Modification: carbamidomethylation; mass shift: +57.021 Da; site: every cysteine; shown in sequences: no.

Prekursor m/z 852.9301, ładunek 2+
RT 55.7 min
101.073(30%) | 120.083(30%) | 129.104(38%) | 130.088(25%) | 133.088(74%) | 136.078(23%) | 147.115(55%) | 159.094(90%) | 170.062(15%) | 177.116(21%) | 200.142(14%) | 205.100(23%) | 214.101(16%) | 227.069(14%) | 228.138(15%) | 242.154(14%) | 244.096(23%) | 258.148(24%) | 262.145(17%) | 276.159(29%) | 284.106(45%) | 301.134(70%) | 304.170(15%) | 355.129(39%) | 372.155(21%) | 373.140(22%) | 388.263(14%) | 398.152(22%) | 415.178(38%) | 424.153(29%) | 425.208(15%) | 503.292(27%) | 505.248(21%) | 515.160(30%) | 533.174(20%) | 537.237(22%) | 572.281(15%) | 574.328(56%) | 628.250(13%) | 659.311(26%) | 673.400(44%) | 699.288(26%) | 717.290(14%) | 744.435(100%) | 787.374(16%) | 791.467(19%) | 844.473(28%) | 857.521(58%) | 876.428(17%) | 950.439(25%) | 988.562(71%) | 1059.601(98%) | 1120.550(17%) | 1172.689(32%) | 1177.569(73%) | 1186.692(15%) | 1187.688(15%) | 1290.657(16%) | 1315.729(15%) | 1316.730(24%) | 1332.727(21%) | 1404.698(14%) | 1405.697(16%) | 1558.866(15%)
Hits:
1. EDQCLAMIAVADQIK | confident
Modifications: only the fixed ones | Elemental formula: C71H121N19O25S2 | Calculated monoisotopic mass: 1703.8222 Da | Mass error: +13.7 ppm | Matched intensity: 45% | Bonds covered: 11 of 14 | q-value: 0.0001
Assignments: imm. Q 101.073, y1-H2O 129.104, y1-NH3 130.088, y1 147.115, b2-H2O 227.069, int(QI) 242.154, int(DQ) 244.096, b3-H2O 355.129, b3 373.140, y3 388.263, y4 503.292, b4-H2O 515.160, b4 533.174, y5 574.328, b5-H2O 628.250, y6 673.400, b6-H2O 699.288, y7 744.435, y8 857.521, y9 988.562, y10 1059.601, y11 1172.689, y12 1332.727
Likely also present: WNNLGGLYQSFYDK [z=2] - y2 262.145, b2 301.134, b3 415.178, y3 425.208, y4 572.281, y5 659.311, y6 787.374, y7 950.439, y9 1120.550, y10 1177.569, y11 1290.657, y12 1404.698

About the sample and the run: Recorded for this sample: material: bacterial cells; medium: meat simulation medium; time: exponential growth phase. Proteolysis: trypsin. The instrument in this experiment was Q Exactive HF-X; ions were fragmented by HCD.